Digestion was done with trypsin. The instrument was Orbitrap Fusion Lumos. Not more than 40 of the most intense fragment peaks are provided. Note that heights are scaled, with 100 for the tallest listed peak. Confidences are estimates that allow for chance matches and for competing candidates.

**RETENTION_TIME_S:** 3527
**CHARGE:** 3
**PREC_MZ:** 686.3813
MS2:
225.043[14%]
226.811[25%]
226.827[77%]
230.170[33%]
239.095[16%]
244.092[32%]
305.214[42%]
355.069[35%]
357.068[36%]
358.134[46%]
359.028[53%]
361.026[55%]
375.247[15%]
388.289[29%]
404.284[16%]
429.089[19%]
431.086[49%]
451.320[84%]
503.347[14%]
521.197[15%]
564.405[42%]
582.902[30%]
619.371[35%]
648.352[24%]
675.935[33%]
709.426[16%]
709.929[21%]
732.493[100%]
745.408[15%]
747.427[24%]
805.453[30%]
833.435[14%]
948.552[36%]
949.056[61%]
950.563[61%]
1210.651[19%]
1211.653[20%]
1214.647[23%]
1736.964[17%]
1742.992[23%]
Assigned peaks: 732.493: y4, 451.320: y1, 358.134: b3, 564.405: y2, 305.214: intact tag, 619.371: internal-GEK[+304.2071], 675.935: y7^2, 244.092: b2, 582.902: y5^2, 805.453: internal-WGEK[+304.2071], 521.197: b4
Likeliest peptide: NENYWGEK[+304.2071]PAIK[+304.2071] (firm)
Mods: a TMTpro tag on K8 and a TMTpro tag on K12; Molecular formula: C82[13C]14H147N19[15N]4O26; Theoretical neutral mass: 2056.1239 Da; Mass error: -0.9 ppm; Explained intensity: 36%; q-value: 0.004; Order taken from the database: N1-E2, G6-E7, P9-A10